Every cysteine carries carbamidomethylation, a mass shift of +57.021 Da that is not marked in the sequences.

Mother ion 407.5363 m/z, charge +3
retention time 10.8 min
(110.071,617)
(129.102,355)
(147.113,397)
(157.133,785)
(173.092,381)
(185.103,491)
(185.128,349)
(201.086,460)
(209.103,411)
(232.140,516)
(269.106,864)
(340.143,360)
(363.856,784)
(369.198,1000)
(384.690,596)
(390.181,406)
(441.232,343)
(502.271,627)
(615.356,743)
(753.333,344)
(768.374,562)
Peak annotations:
* 232.14 = y2 +GR
* 369.20 = y3 +H
* 185.10 = y3++
* 768.37 = y7
* 384.69 = y7++
* 441.23 = y8++ +I
* 363.86 = y10+++ +HA
* 269.11 = b2 +MH
* 340.14 = b3 +A
* 753.33 = b7
* 157.13 = internal AI-CO
* 185.13 = internal AI
* 209.10 = internal HA
* 110.07 = imm. H
Peptide matches: {"MHAIGENVHGR": "secure"}
PTMs: none
Share of listed intensity explained: 70%
Bond coverage: 7 of 10

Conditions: Sample details: material: biological traces on historical clothing; extract: SDS-PAGE single band, trypsin digest. The proteins had been digested by trypsin. Instrument = Orbitrap Astral.